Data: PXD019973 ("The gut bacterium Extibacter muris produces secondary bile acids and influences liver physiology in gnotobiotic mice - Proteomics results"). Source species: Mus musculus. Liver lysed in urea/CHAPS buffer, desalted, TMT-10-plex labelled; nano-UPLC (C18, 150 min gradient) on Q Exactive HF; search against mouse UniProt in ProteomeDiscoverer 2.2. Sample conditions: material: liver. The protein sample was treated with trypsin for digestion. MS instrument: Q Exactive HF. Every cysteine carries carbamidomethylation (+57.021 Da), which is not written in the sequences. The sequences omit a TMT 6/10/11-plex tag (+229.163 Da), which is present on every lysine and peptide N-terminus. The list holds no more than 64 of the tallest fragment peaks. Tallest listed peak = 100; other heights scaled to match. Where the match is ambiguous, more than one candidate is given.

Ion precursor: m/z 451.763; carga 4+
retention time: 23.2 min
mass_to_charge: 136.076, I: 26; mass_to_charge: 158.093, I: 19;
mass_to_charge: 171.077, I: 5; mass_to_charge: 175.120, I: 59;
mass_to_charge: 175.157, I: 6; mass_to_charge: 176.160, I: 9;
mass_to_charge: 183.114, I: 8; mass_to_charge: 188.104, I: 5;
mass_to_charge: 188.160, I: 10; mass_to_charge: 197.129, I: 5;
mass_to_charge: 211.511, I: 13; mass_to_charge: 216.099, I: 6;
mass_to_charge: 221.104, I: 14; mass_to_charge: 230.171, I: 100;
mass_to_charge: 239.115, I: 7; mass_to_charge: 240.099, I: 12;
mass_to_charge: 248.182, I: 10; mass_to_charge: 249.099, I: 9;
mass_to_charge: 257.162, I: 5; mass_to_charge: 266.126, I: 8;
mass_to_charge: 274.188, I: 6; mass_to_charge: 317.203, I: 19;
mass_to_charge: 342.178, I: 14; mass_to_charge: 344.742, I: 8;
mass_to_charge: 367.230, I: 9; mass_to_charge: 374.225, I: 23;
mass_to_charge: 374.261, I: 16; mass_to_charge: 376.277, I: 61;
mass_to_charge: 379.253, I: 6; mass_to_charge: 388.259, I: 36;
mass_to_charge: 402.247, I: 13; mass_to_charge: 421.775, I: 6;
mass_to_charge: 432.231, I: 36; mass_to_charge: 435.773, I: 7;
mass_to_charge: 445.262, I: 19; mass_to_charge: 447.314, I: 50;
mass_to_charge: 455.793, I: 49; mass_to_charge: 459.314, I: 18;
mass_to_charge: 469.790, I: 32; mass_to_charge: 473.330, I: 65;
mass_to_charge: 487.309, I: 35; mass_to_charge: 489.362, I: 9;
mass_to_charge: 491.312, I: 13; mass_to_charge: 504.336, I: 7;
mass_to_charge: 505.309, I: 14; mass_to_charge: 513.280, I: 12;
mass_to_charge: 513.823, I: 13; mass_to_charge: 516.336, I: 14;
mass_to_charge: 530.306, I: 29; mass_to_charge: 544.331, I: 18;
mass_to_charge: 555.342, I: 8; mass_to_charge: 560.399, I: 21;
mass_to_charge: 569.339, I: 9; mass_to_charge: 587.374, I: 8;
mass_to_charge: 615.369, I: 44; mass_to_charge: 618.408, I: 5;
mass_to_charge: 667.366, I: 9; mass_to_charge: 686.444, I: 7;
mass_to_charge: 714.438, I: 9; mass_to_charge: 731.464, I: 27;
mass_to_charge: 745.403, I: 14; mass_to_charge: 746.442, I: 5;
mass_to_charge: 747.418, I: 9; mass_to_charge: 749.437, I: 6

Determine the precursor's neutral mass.
With 1.00728 as the proton mass, (m/z − 1.00728) × 4 = 1803.023 Da.

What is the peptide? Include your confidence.
KTSYAQHQQVR (almost certain, 99%)

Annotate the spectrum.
{"imm. Y": 136.076, "y1-NH3": 158.093, "y1": 175.120, "intact tag": 230.171, "y2-NH3": 257.162, "y2": 274.188, "b2++": 344.742, "b3-H2O++": 379.253, "b3++": 388.259, "y3": 402.247, "b4++": 469.790, "b5++": 505.309, "y4-NH3": 513.280, "y4": 530.306, "b6++": 569.339, "y5": 667.366}

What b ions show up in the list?
b2, b3, b4, b5 and b6.

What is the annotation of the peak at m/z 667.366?
The annotation at m/z 667.366 is y5, which stands for the last 5 residues (HQQVR), charge 1+.